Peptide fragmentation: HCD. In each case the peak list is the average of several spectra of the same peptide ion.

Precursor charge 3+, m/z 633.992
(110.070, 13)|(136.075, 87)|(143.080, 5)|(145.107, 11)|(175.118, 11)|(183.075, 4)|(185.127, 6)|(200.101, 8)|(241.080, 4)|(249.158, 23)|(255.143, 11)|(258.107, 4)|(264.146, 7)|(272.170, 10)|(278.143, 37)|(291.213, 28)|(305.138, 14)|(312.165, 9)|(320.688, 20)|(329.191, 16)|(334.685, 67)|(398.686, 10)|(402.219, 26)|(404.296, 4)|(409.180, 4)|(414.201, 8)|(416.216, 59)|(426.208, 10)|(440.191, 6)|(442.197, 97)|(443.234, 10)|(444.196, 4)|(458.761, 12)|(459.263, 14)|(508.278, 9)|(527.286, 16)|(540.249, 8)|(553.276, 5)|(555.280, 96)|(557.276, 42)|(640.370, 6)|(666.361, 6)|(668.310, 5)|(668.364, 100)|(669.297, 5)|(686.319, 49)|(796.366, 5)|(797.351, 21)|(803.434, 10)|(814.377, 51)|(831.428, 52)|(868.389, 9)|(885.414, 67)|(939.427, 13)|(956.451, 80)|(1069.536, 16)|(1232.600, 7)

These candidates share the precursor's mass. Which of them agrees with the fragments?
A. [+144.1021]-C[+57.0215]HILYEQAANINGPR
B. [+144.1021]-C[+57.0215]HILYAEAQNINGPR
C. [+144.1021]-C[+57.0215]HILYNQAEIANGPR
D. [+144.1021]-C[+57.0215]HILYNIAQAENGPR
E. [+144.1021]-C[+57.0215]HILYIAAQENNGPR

E, which is [+144.1021]-C[+57.0215]HILYIAAQENNGPR. In terms of matched b and y ions, the counts are 14 for A, 14 for B, 14 for C, 14 for D and 20 for E.

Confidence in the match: high
Annotated peaks: 110.07 [immonium H] | 136.08 [immonium Y] | 143.08 [int(AA)] | 145.11 [intact tag] | 175.12 [y1] | 185.13 [int(IA)] | 200.10 [int(AQ)] | 255.14 [y2-NH3] | 258.11 [int(QE)] | 272.17 [y2] | 278.14 [b3²⁺] | 305.14 [b1] | 312.17 [y3-NH3] | 329.19 [y3] | 334.69 [b4²⁺] | 398.69 [y7-H2O²⁺] | 414.20 [a2] | 416.22 [b5²⁺] | 426.21 [y4-NH3] | 442.20 [b2] | 443.23 [y4] | 508.28 [b7²⁺] | 527.29 [a3] | 540.25 [y5-NH3] | 555.28 [b3] | 557.28 [y5] | 640.37 [a4] | 668.31 [y6-H2O] | 668.36 [b4] | 669.30 [y6-NH3] | 686.32 [y6] | 796.37 [y7-H2O] | 797.35 [y7-NH3] | 803.43 [a5] | 814.38 [y7] | 831.43 [b5] | 868.39 [y8-NH3] | 885.41 [y8] | 939.43 [y9-NH3] | 956.45 [y9] | 1069.54 [y10] | 1232.60 [y11]